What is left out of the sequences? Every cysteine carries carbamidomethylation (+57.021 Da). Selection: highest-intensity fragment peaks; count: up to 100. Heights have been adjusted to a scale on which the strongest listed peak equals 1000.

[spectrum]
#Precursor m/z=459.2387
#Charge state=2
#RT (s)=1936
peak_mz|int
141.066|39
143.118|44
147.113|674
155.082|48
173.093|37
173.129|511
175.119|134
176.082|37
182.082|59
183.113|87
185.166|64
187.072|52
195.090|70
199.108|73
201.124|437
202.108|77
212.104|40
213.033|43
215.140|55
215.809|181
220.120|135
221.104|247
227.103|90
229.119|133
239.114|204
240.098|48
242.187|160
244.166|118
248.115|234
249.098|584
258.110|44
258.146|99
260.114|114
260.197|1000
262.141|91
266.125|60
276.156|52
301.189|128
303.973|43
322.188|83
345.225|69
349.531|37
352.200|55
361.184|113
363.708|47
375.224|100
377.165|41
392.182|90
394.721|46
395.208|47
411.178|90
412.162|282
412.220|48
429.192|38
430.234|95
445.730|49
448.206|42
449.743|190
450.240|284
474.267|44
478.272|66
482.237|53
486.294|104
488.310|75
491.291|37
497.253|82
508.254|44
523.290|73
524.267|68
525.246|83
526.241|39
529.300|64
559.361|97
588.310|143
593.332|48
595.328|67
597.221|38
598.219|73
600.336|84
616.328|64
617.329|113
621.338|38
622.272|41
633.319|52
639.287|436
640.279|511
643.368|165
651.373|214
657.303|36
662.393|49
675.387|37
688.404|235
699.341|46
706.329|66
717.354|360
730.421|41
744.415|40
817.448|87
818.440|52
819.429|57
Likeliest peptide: EHYIDLK
Conf.: good
Modifications: none
Share of listed intensity explained: 35%
Observed mass: 916.463 Da
Fragment annotation: 147.113 y1 | 239.114 a2 | 242.187 y2-H2O | 249.098 b2-H2O | 260.197 y2 | 375.224 y3 | 392.182 internal YID | 394.721 y6++ | 412.162 b3-H2O | 450.240 precursor-H2O++ | 488.310 y4 | 525.246 b4-H2O | 640.279 b5-H2O | 651.373 y5
Looks chimeric with: SLENLGER [z=2] - 175.119 y1 | 201.124 b2 | 361.184 y3 | 474.267 y4 | 588.310 y5 | 717.354 y6

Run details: Taxon: Bos taurus. Recorded for this sample: material: testes parenchyma. Protease: trypsin. Instrument: Q Exactive; fragmentation: HCD.